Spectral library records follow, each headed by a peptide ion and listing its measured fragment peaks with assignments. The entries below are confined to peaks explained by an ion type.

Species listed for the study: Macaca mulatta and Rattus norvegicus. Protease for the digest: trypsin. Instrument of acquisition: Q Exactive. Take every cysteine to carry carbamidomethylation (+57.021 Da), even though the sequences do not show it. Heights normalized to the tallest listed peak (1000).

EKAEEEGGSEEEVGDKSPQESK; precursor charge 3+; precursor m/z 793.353
```text
[173.09,188] = y3-H2O++
[234.14,1000] = y2
[240.13,935] = b2-H2O
[258.14,246] = b2
[311.17,213] = b3-H2O
[329.18,318] = b3
[588.30,473] = y5
[675.33,433] = y6
[787.68,272] = p-NH3+++
[803.41,256] = y7
[831.87,315] = y16++
[896.39,285] = y17++
[918.45,109] = y8
[960.91,113] = y18++
[961.41,230] = y18++ iso1
[975.47,857] = y9
[1025.43,191] = y19++
[1060.95,325] = y20++
[1074.53,260] = y10
[1203.57,107] = y11
[1304.51,231] = b12
```
Est. probability: 99%